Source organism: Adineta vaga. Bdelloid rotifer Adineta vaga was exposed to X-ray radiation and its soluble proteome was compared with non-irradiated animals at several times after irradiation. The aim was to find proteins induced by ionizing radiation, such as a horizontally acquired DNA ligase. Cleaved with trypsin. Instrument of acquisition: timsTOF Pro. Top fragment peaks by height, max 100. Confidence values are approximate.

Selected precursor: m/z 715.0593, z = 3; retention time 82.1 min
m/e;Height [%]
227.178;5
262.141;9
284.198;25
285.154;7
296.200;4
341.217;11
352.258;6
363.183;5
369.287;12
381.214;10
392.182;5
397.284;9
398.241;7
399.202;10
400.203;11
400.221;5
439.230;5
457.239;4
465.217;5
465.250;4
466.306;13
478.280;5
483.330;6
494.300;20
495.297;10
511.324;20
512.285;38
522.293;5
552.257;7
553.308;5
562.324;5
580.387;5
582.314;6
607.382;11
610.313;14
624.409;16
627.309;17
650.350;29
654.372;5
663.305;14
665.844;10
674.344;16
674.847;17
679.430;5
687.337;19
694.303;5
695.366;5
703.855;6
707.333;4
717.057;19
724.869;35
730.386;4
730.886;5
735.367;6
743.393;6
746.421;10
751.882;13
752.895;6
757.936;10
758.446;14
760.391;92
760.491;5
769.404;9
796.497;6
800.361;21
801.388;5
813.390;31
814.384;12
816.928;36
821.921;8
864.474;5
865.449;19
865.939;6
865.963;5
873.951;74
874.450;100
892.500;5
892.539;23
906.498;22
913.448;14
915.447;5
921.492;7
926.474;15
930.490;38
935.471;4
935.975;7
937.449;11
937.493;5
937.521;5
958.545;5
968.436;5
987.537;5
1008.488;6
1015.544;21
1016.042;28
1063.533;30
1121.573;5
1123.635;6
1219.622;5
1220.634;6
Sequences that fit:
* LGLLNIATQGVHLWDLHDK - very strong, 99%
Modifications: none
Molecular formula: C98H155N27O27
Monoisotopic mass: 2142.1586 Da
Error: -1.2 ppm
Intensity explained: 61%
Bonds covered: 15 of 18
Neutral mass: 2142.156 Da
Order taken from the database: G2-L3, G10-V11, D18-K19
Peak identities: 262.141 [y2]; 284.198 [b3]; 285.154 [int(QGV)]; 341.217 [int(LLN)]; 369.287 [a4]; 397.284 [b4]; 398.241 [int(GLLN)]; 399.202 [y3]; 400.221 [int(NIAT)]; 483.330 [a5]; 494.300 [b5-NH3]; 511.324 [b5]; 512.285 [y4]; 552.257 [int(HLWD)]; 607.382 [b6-NH3]; 610.313 [y10²⁺]; 624.409 [b6]; 627.309 [y5]; 674.344 [y11²⁺]; 674.847 [y11²⁺ 13C]; 724.869 [y12²⁺]; 751.882 [y13-NH3²⁺]; 760.391 [y13²⁺]; 796.497 [b8]; 813.390 [y6]; 816.928 [y14²⁺]; 864.474 [b16-NH3²⁺]; 873.951 [y15²⁺]; 874.450 [y15²⁺ 13C]; 921.492 [y16-H2O²⁺]; 926.474 [y7]; 930.490 [y16²⁺]; 1015.544 [y18²⁺]; 1016.042 [y18²⁺ 13C]; 1063.533 [y8]; 1219.622 [y10]; 1220.634 [y10 13C]